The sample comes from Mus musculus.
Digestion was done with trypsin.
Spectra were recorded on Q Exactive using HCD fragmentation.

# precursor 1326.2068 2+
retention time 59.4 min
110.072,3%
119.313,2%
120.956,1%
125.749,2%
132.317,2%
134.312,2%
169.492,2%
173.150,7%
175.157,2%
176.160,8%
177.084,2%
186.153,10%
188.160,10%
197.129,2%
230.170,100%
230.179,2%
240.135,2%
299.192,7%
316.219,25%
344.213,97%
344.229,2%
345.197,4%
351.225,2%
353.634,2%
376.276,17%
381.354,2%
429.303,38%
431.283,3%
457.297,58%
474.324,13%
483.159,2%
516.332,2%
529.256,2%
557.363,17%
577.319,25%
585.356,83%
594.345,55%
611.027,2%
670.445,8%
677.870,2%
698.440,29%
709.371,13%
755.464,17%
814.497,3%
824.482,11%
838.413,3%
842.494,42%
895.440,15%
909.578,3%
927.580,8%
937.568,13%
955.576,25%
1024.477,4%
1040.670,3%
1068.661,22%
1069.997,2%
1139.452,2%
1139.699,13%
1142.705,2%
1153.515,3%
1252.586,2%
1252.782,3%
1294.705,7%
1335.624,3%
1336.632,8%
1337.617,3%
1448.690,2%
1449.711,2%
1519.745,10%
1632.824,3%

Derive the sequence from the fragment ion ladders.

The precursor is at m/z 1326.2068, its charge is 2+, and its neutral mass is 2650.399 Da.

y-ion series, C-terminus onward, starting at 19.018 (water plus a proton):
y1 376.276: +357.258 = K(+229.16)
y? 594.345: +218.069 = a gap that fits A + M(+15.99), or M + S (order open)
y? 709.371: +115.026 = D
y? 838.413: +129.042 = E
y? 895.440: +57.027 = G
y? 1024.477: +129.037 = E
y? 1153.515: +129.038 = E
y? 1252.586: +99.071 = V
End of the y ladder to MH+: 1398.82 = an unresolved gap

b ions: N-terminus first, starting mass one proton (1.007):
b1 344.213: +343.206 = N with the terminal +229.16
b2 457.297: +113.084 = L/I
b3 585.356: +128.059 = Q
b4 698.440: +113.084 = L/I
b5 755.464: +57.024 = G
b6 842.494: +87.030 = S
b7 955.576: +113.082 = L/I
b8 1068.661: +113.085 = L/I
b9 1139.699: +71.038 = A
b10 1252.782: +113.083 = L/I

Across the two ladders, b 1252.782 to the complement of y 1252.586: 147.05 = M(+15.99)

Reading, N- to C-terminus: (tmt)-NLQLGSLLALM(ox)VEEGED[218.069]K(tmt) (unresolved stretches are given as masses). Read L as L or I.

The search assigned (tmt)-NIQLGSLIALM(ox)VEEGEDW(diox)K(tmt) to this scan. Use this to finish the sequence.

W(diox) accounts for the 218.069 gap (calc. 218.069).
The whole peptide comes to 2650.393 Da, against 2650.399 measured.

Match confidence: fairly confident
Peak identities:
mz,ion
230.170,intact tag
316.219,a1+
344.213,b1+
376.276,y1+
429.303,a2+
457.297,b2+
557.363,a3+
577.319,y2-NH3+
585.356,b3+
594.345,y2+
670.445,a4+
698.440,b4+
709.371,y3+
755.464,b5+
814.497,a6+
824.482,b6-H2O+
838.413,y4+
842.494,b6+
895.440,y5+
927.580,a7+
937.568,b7-H2O+
955.576,b7+
1024.477,y6+
1040.670,a8+
1068.661,b8+
1139.699,b9+
1153.515,y7+
1252.586,y8+
1252.782,b10+
1335.624,y9-CH4SO+
1519.745,y11-CH4SO+
1632.824,y12-CH4SO+